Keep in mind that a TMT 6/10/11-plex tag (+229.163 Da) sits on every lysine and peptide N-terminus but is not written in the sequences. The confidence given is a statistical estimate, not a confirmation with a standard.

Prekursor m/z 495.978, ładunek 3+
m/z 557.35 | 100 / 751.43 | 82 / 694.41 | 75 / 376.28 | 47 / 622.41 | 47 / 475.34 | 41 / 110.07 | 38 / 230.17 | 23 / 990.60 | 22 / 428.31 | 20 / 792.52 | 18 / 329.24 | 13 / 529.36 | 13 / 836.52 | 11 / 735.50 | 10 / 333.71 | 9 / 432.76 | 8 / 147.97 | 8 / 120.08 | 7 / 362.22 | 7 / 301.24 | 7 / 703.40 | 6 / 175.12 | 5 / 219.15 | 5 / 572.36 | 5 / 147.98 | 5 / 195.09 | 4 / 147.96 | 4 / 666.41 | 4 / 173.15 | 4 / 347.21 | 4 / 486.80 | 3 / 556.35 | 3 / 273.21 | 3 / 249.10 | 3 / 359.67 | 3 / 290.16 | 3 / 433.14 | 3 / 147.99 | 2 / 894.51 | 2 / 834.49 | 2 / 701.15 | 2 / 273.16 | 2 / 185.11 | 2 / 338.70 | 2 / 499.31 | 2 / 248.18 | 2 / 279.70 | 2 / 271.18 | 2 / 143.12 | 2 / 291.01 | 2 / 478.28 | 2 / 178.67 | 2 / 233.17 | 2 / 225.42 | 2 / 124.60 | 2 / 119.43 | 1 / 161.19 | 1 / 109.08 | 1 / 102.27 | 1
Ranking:
1. VVEHGLFVK, very strong, 99%
Mods: only the fixed ones | Elemental formula: C65[13C]8H118N14[15N]2O16 | Calculated monoisotopic mass: 1484.9121 Da | Matched intensity: 79% | Cleavages seen: 8 of 8 | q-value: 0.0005 | Protein: Ubiquitin carboxyl-terminal hydrolase (USP4, A0A8C0NH91) | Protein positions: 121-129 | Organism: Canis lupus | Order taken from the database: none
What each peak is: 376.28 is y1; 475.34 is y2; 622.41 is y3; 735.50 is y4; 792.52 is y5; 329.24 is b1; 428.31 is b2; 557.35 is b3; 694.41 is b4; 751.43 is b5; 432.76 is b6++; 338.70 is b4-H2O++; 301.24 is a1; 529.36 is a3; 666.41 is a4; 195.09 is internal-HG; 110.07 is immonium H; 120.08 is immonium F; 230.17 is cleaved tag

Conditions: Sample source (organism): Canis lupus familiaris. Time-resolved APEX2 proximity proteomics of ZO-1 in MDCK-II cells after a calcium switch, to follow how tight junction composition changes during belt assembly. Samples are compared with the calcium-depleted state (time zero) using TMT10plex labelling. Sample details: strain: MDCK-II. Peptides were generated by digestion with trypsin. The experiment used Orbitrap Fusion Lumos as its mass spectrometer.